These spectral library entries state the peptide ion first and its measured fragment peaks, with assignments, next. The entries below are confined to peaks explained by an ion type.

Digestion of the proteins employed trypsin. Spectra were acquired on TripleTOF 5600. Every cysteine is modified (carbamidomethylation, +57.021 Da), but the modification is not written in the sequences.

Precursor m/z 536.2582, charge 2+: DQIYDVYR
136.08	32	imm. Y
175.12	12	y1
226.08	8	b2-H2O
227.07	13	b2-NH3
244.09	42	b2
321.15	10	y2-NH3
338.19	7	y2
357.18	6	b3
392.18	5	internal-IYD
420.22	2	y3-NH3
437.25	31	y3
552.28	20	y4
697.32	1	y5-H2O
715.34	100	y5
828.42	62	y6
939.44	2	y7-NH3
Match confidence: 99%

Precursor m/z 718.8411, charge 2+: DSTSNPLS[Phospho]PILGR
286.10	22	b3-H2O
345.23	13	y3
466.75	10	y8^2+
467.25	10	y8^2+ M+1
488.17	7	b5-NH3
505.19	13	b5
555.36	60	y5
585.22	10	b6-NH3
624.39	16	y6-H3PO4
715.32	10	b7
722.36	13	y6
737.47	13	y7-H3PO4
834.52	56	y8-H3PO4
932.50	100	y8
948.58	13	y9-H3PO4
1046.53	13	y9
1107.57	7	b11-H3PO4
1133.57	7	y10
Match confidence: 99%

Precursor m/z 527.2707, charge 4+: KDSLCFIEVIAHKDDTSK
110.07	34	imm. H
120.08	100	imm. F
129.10	33	y1-H2O
133.04	24	imm. C(cam)
147.11	9	y1
183.12	10	internal-SL-H2O
201.12	29	internal-SL
215.14	8	internal-IE-CO
229.12	20	internal-EV
234.15	17	y2
243.13	27	internal-IE
244.13	44	b2
308.10	11	internal-CF
313.16	12	b3-H2O
331.16	18	b3
335.19	14	y3
342.20	15	internal-IEV
359.16	11	internal-KDD
416.25	14	a4
426.24	14	b4-H2O
444.25	28	b4
450.22	10	y4
451.22	28	y8^2+
507.77	8	y9^2+
565.26	26	y5
604.28	81	b5
675.33	12	y6-H2O
693.34	50	y6
723.35	10	a6
733.33	13	b6-H2O
751.35	100	b6
751.89	13	y13^2+
830.39	41	y7
883.42	9	y8-H2O
884.42	12	y8-NH3
886.43	6	b15^2+
901.43	39	y8
993.47	8	b8
1014.53	21	y9
1113.59	22	y10
1224.63	22	y11-H2O
1242.63	6	y11
1355.72	22	y12
Match confidence: 99%

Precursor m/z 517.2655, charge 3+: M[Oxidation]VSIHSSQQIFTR
101.07	20	imm. Q
110.07	92	imm. H
120.08	26	imm. F
175.12	25	y1
219.12	41	a2
225.10	26	internal-HS
251.15	18	internal-IH
257.12	19	internal-QQ
320.17	25	internal-SIH-H2O
334.14	11	b3
338.18	15	internal-SIH
388.21	11	y6-NH3^2+
406.21	18	y3-NH3
423.23	100	y3
511.59	15	parent-NH3^3+
536.32	92	y4
647.36	22	y5-NH3
664.37	69	y5
688.33	17	b12^2+
774.41	10	y6-H2O
775.40	31	y6-NH3
792.43	22	y6
862.46	8	y7-NH3
879.46	49	y7
886.42	7	b8
966.50	69	y8
1014.47	18	b9
1103.55	26	y9
1303.68	20	y11
1549.78	29	parent
Match confidence: 99%

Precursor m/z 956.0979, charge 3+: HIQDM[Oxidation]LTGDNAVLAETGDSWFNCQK
110.07	3	imm. H
147.11	12	y1
274.12	4	internal-SW
275.17	7	y2
358.14	6	internal-GDNA
435.20	28	y3
532.22	6	y4-NH3
549.25	62	y4
606.77	90	b11^2+
641.26	8	b5
696.32	44	y5
712.85	19	b13^2+
748.37	22	b14^2+
754.37	14	b6
778.36	7	y13^2+
812.89	25	b15^2+
837.40	10	b7-H2O
855.41	10	b7
863.41	20	b16^2+
882.40	23	y6
950.42	40	parent-NH3^3+
969.42	37	y7
1076.98	7	b20-H2O^2+
1077.50	9	b10-CH4SO
1084.45	48	y8
1124.46	5	b10-NH3
1141.47	100	y9
1151.01	8	b21-NH3^2+
1212.53	44	b11
1216.55	7	b22^2+
1225.49	10	y10-NH3
1242.51	43	y10
1247.61	7	b12-CH4SO
1311.60	87	b12
1353.55	31	y11-H2O
1371.57	39	y11
1424.57	13	y12-H2O
1424.70	24	b13
1442.61	52	y12
1495.71	16	b14
1537.68	4	y13-H2O
1555.67	38	y13
1624.78	14	b15
1725.77	3	y15
2170.97	8	b20
2866.28	91	parent
Match confidence: 99%

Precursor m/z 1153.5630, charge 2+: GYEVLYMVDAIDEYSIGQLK
147.12	5	y1
221.09	5	b2
350.14	17	b3
388.26	17	y3
431.19	7	b4-H2O
445.28	43	y4
449.20	24	b4
558.36	17	y5
562.29	34	b5
645.39	39	y6
725.34	38	b6
808.45	34	y7
856.39	50	b7
937.49	14	y8
1052.52	75	y9
1070.49	30	b9
1141.55	50	b10
1144.57	36	parent-H2O^2+
1165.61	41	y10
1236.64	34	y11
1254.60	60	b11
1333.67	7	y12-H2O
1351.66	100	y12
1450.74	69	y13
1498.67	31	b13
1581.76	60	y14
1661.75	26	b14
1744.83	73	y15
1748.79	12	b15
1843.82	21	b16-H2O
1857.94	26	y16
1861.83	24	b16
Match confidence: 99%